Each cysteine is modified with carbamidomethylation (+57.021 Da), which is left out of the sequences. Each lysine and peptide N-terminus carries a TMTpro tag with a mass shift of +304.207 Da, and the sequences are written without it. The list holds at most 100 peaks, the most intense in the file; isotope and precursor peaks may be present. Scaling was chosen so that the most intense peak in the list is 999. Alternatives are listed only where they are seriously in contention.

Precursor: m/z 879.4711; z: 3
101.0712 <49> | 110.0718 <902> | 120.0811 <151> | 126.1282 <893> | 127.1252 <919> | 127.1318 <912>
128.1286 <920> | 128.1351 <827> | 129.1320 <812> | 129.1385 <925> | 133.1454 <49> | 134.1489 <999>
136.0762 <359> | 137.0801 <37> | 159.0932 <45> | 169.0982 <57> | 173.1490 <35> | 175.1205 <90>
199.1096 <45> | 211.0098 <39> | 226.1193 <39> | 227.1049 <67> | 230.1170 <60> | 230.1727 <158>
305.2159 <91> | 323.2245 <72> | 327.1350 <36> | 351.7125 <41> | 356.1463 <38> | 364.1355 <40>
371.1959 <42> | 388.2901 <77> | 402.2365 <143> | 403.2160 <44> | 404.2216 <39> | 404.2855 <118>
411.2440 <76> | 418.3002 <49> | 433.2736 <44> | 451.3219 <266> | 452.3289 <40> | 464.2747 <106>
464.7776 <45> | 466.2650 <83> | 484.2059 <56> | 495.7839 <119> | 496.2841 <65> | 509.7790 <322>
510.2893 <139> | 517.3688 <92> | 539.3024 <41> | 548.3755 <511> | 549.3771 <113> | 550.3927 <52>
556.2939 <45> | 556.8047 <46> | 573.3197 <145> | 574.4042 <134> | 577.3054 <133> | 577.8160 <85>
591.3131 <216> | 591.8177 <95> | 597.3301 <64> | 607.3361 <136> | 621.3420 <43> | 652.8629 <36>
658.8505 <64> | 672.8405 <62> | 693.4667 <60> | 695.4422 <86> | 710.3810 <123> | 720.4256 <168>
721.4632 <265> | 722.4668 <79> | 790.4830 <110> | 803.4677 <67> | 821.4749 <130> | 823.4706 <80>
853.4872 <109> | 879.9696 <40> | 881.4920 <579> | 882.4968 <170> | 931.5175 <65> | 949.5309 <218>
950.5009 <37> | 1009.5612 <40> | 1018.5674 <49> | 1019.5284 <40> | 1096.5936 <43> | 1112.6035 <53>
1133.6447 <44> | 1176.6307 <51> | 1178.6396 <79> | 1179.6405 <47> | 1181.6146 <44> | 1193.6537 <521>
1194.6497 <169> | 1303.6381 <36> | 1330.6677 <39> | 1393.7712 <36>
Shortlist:
#1 QSSLTQYMSIPSSVIHPAMVR, very high
PTMs: only the fixed ones
Calculated mass: 2635.3787 Da
Cleavages seen: 15 of 20
Protein: Translation initiation factor eIF2B subunit delta (Eif2b4, Q61749)
Species: Mus musculus
Measured neutral mass: 2635.391 Da
Residues whose order the peaks leave open: S13-V14, P17-V20
Peak annotations: tag reporter = 134.1489, tag reporter = 129.1385, tag reporter = 128.1286, tag reporter = 127.1252, tag reporter = 127.1318, imm. H = 110.0718, tag reporter = 126.1282, tag reporter = 128.1351, tag reporter = 129.1320, y11 = 1193.6537, imm. Y = 136.0762, b6 = 949.5309, y11 isotope = 1194.6497, b4 = 720.4256, y5 = 573.3197, b3 = 607.3361, b5 = 821.4749, y6 = 710.3810, cleaved tag = 305.2159, y1 = 175.1205, y7 = 823.4706, b5-H2O = 803.4677, b6-H2O = 931.5175, y11^2+ = 597.3301, b7 = 1112.6035, y11-NH3 = 1176.6307, tag reporter = 133.1454, imm. Q = 101.0712, y5-NH3 = 556.2939, b1 = 433.2736, internal-PSSVIH = 621.3420, y10 = 1096.5936, internal-PSSV = 371.1959, y9 = 1009.5612, b9 = 1330.6677, imm. Y isotope = 137.0801, y13 = 1393.7712
Apparently also in the isolation window: VLGFCHYYLPEEQFPK/3 at m/z 879.14, with y1 = 451.3219, b2 = 517.3688, y2 = 548.3755, y3 = 695.4422, b4 = 721.4632, b5 = 881.4920, y7 = 1178.6396, b7 = 1181.6146

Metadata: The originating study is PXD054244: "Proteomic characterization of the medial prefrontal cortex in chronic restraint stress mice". Source species: Mus musculus. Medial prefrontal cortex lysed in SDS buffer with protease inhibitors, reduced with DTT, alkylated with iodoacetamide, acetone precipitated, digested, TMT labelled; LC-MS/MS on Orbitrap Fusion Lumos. Recorded for this sample: material: medial prefrontal cortex. Enzyme: trypsin. Spectra were acquired on Orbitrap Fusion Lumos.